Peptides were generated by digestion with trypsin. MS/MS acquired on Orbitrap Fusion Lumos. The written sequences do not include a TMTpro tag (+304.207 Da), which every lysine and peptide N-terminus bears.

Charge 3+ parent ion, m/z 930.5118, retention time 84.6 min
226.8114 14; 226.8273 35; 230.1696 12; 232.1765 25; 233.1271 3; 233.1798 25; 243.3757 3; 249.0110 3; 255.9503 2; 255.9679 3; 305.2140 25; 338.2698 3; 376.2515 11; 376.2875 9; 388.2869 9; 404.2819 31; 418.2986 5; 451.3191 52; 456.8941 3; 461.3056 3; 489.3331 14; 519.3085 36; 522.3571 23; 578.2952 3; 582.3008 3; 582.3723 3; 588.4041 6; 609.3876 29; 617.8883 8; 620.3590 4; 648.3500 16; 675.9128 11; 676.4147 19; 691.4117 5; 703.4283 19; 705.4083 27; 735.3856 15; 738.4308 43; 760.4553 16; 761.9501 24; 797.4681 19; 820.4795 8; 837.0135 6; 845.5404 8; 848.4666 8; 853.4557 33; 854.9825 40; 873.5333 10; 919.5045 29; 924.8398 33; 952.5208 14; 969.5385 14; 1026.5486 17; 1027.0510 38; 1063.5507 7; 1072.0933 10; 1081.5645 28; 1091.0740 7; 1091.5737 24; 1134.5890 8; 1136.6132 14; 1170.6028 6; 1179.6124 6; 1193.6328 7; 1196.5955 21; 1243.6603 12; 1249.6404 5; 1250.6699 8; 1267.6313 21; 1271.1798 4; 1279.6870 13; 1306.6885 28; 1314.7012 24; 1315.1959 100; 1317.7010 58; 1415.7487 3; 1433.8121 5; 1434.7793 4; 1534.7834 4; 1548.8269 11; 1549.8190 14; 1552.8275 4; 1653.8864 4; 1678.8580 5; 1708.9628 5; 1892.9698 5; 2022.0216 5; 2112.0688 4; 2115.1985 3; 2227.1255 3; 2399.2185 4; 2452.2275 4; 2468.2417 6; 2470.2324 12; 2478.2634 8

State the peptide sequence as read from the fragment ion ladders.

A neutral mass of 2788.514 Da follows from the precursor at m/z 930.5118 with charge 3+.

Series: y; read from: C-terminus; start: water plus a proton (19.018):
y1 451.3191: +432.3013 = K(+304.21)
y2 522.3571: +71.0380 = A
y3 609.3876: +87.0305 = S
y4 738.4308: +129.0432 = E
y5 853.4557: +115.0249 = D
y6 952.5208: +99.0651 = V
y7 1081.5645: +129.0437 = E
y8 1196.5955: +115.0310 = D
y9 1267.6313: +71.0358 = A
Remainder from the last y ion to MH+: 1521.89 = a gap, left open

We read the b series from the N-terminus, starting from a proton (1.007):
b1 404.2819: +403.2746 = V with the terminal +304.21
b2 519.3085: +115.0266 = D
b3 648.3500: +129.0415 = E
b4 735.3856: +87.0356 = S
b5 848.4666: +113.0810 = L/I
b ion 1708.9628: +860.4962 = a gap, left open

Across the two ladders, b 848.4666 to the complement of y 1267.6313: 674.43 = a gap, left open

Together the steps give VDESL[674.43 Da]ADEVDESAK, with each open stretch written as its mass. I and L are not distinguished.

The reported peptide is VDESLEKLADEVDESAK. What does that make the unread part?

The gap of 674.43 is EK[TMTpro]L, calculated 674.429.
Its calculated mass is 2788.516 Da, and the precursor gives 2788.514.

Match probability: 0.99
Annotated peaks: {"intact tag": 305.2140, "a1": 376.2875, "b1": 404.2819, "y1": 451.3191, "b2": 519.3085, "y2": 522.3571, "y3": 609.3876, "a3": 620.3590, "b3": 648.3500, "b7^2": 705.4083, "b4": 735.3856, "y4": 738.4308, "b8^2": 761.9501, "b9^2": 797.4681, "b5": 848.4666, "y5": 853.4557, "b10^2": 854.9825, "b11^2": 919.5045, "prec-NH3^3": 924.8398, "y6": 952.5208, "b13^2": 1026.5486, "b13^2 isotope": 1027.0510, "y7-H2O": 1063.5507, "y7": 1081.5645, "b14^2": 1091.0740, "b15^2": 1134.5890, "y16^2": 1193.6328, "y8": 1196.5955, "y9": 1267.6313, "b10": 1708.9628}